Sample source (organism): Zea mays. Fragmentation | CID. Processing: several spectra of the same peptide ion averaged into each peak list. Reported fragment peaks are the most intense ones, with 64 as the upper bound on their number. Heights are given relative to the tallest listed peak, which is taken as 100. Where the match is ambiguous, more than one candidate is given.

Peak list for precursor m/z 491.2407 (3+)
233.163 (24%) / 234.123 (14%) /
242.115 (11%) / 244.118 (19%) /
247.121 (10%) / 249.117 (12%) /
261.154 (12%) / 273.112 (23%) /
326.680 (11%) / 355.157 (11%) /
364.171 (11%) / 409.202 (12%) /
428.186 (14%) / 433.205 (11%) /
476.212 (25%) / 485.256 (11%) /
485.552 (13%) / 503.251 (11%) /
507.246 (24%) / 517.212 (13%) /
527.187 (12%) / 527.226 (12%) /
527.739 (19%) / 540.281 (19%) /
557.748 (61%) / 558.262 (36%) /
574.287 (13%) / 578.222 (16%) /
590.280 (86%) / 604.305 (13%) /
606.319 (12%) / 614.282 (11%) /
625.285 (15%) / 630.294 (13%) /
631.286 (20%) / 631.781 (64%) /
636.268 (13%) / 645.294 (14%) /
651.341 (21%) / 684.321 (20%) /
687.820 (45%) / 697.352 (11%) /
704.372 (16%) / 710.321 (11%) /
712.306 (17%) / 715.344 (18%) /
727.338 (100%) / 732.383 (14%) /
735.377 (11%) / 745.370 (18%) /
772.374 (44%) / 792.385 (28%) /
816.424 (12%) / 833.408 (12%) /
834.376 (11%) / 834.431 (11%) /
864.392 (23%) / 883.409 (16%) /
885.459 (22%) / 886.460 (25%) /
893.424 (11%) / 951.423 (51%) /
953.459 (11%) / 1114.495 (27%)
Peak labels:
  273.112 y2-NH3
  364.171 y6++
  476.212 y8++
  485.552 prec-NH3+++
  503.251 y4
  557.748 y9++
  590.280 y5
  631.286 y10++
  687.820 y11++
  710.321 y6-NH3
  727.338 y6
  864.392 y7
  951.423 y8
  1114.495 y9
Proposed peptide: PLFYSHHSNVDR, probability 0.99
Formula: C66H94N20O19
Intensity explained: 38%
Backbone bonds with an ion: 8 of 11
Stretches of unproven order: N9-R12